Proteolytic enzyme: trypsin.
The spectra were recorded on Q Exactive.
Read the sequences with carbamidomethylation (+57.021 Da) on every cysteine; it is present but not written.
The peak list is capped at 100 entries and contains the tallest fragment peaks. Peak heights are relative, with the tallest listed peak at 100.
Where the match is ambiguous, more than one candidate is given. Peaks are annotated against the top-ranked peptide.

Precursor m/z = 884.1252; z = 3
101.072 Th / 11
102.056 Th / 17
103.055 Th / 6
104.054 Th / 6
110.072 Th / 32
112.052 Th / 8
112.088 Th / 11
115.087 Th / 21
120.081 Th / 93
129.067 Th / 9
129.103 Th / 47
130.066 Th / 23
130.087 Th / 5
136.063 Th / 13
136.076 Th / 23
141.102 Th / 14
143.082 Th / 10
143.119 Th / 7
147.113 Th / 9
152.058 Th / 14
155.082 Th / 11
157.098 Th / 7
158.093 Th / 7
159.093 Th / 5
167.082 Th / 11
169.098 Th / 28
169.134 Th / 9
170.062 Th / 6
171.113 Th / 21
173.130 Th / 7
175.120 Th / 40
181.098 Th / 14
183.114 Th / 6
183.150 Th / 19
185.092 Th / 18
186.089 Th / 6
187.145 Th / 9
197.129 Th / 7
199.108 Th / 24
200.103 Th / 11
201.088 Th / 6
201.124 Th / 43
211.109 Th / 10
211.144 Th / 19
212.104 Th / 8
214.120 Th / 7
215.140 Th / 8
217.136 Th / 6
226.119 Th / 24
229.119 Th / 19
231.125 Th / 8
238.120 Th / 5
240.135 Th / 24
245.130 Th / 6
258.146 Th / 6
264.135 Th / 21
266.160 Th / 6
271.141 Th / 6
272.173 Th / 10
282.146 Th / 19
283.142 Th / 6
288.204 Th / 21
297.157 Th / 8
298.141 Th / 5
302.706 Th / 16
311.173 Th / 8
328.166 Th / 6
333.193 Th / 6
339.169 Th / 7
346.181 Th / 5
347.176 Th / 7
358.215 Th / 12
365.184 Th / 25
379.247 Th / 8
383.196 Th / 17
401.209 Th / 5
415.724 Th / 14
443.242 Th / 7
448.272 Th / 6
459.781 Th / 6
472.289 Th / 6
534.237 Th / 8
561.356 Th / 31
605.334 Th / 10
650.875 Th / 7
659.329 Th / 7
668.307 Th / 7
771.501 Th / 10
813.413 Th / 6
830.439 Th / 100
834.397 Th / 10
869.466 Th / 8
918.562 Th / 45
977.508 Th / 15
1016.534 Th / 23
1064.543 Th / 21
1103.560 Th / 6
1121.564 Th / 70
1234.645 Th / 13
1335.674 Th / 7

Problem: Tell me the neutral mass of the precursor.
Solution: 2649.354 Da, found by subtracting 1.00728 from the m/z and multiplying the difference by 3.

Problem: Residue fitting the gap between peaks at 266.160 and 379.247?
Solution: The residue mass of leucine or isoleucine (L/I) is 113.084, which matches the gap of 113.087.

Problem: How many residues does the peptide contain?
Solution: Its length is 23 residues.

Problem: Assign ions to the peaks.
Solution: 175.120 [y1 +R], 288.204 [y2 +I], 605.334 [y5 +TSE], 830.439 [y7 +PQ], 415.724 [y7^2], 977.508 [y8 +F], 1064.543 [y9 +S], 1121.564 [y10 +G], 1234.645 [y11 +I], 266.160 [b2 +KH], 379.247 [b3 +L], 659.329 [b5 +S[+79.9663]L], 869.466 [b7 +PL], 1016.534 [b8 +F], 158.093 [y1-NH3], 813.413 [y7-NH3], 1103.560 [y10-H2O], 448.272 [b4-H3PO4], 561.356 [b5-H3PO4], 918.562 [b8-H3PO4], 459.781 [b8-H3PO4^2], 143.119 [int. IG-CO], 171.113 [int. IG], 181.098 [int. PT-H2O], 183.150 [int. LP-CO], 187.145 [int. TI-CO], 197.129 [int. TI-H2O], 199.108 [int. PT], 211.144 [int. LP], 215.140 [int. TI], 217.136 [int. FP-CO], 226.119 [int. PQ], 240.135 [int. IGS-H2O], 245.130 [int. FP], 258.146 [int. IGS], 358.215 [int. PLF], 101.072 [imm Q], 102.056 [imm E], 110.072 [imm H], 112.088 [imm R-NH3], 120.081 [imm F]

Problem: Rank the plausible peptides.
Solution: KHLS[+79.9663]LPLFPTTTIGSFPQTSEIR (prob. 99%)